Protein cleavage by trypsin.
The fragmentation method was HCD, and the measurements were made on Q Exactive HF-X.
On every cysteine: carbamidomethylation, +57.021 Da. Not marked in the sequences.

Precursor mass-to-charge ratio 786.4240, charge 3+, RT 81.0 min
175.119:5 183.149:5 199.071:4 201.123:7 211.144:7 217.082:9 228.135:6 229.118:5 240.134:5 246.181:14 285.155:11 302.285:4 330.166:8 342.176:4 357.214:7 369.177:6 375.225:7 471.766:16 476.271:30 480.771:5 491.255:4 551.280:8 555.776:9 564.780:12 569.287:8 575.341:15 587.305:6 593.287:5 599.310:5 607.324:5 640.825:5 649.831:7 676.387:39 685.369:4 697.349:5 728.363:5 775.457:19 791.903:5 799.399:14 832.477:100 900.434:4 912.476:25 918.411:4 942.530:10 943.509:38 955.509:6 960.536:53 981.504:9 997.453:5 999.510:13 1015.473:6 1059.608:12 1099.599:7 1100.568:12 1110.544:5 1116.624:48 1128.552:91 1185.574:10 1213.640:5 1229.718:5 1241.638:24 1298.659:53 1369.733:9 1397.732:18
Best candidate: LDDVREALSEIGVQGVTVTEVK, probability 0.99
Formula: C101H173N27O37; Calculated monoisotopic mass: 2356.2486 Da; Precursor mass error: +0.7 ppm; Intensity explained: 87%; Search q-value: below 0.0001; Neutral mass: 2356.250 Da
Interpreted peaks:
internal SE-18	199.071
a2	201.123
internal SE	217.082
internal VQ	228.135
b2	229.118
y2	246.181
internal GVQ	285.155
internal LSE	330.166
internal GVQG	342.176
y3-18	357.214
y3	375.225
y9-18^2	471.766
y4	476.271
y9^2	480.771
b9-18^2	491.255
b10-18^2	555.776
b10^2	564.780
y5	575.341
b5	599.310
b12-18^2	640.825
b12^2	649.831
y6	676.387
b6	728.363
y7	775.457
b15^2	791.903
b7	799.399
y8	832.477
b8	912.476
y9-18	942.530
y9-17	943.509
y9	960.536
b9-18	981.504
b9	999.510
y10	1059.608
y11-17	1099.599
b10-18	1110.544
y11	1116.624
b10	1128.552
a11	1213.640
y12	1229.718
b11	1241.638
b12	1298.659
a13	1369.733
b13	1397.732